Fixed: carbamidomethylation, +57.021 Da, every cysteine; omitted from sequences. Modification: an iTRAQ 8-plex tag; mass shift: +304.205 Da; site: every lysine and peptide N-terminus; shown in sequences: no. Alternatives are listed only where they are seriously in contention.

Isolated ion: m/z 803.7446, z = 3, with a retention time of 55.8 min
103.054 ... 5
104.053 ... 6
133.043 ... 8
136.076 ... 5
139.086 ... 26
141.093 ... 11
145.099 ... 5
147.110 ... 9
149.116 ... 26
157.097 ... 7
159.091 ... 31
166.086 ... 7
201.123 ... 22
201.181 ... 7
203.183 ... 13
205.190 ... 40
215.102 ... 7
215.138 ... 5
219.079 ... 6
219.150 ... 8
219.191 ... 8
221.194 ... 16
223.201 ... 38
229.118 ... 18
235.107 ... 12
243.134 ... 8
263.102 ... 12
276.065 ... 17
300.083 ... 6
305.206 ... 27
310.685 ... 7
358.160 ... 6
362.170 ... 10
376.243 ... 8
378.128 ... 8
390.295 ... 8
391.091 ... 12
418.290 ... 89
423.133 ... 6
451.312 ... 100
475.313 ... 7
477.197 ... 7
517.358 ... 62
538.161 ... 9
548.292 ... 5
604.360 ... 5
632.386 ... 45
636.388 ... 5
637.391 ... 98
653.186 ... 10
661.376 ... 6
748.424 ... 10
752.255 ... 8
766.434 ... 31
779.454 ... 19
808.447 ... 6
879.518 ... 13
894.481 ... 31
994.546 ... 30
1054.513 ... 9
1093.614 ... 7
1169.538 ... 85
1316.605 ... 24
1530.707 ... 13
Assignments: 451.312 is y1, 637.391 is y2, 766.434 is y3, 879.518 is y4, 994.546 is y5, 1093.614 is y6, 418.290 is b1, 517.358 is b2, 632.386 is b3, 779.454 is b4, 894.481 is b5, 1054.513 is b6, 1169.538 is b7, 1316.605 is b8, 1530.707 is b10, 310.685 is y2-NH3++, 748.424 is y3-H2O, 390.295 is a1, 201.123 is int(DL-CO), 215.102 is int(VD), 215.138 is int(LE-CO), 229.118 is int(DL), 235.107 is int(DF-CO), 243.134 is int(LE), 263.102 is int(DF), 276.065 is int(DC), 358.160 is int(DLE), 362.170 is int(VDF), 378.128 is int(DFD), 391.091 is int(DCD), 423.133 is int(FDC), 477.197 is int(VDFD), 133.043 is imm(C(cam)), 159.091 is imm(W)
Candidate peptides:
1. IVDFDCDFVDLEWK, probability 99%
Mods: only the fixed ones; Molecular formula: C97[13C]14H165N23[15N]2O32S; Share of listed intensity explained: 72%; Backbone bonds with an ion: 13 of 13; From protein: Projectin (C7M84_009914, A0A423T5F8); Protein positions: 1634-1647; Residues the ladder does not order: none

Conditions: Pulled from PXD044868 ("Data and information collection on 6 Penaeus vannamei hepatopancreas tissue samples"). Taxonomy: Penaeus vannamei. Recorded for this sample: material: hepatopancreas; treatment: white spot syndrome virus infection; time: 12 h post infection. Digestion protease: trypsin. For these measurements the instrument was Q Exactive HF.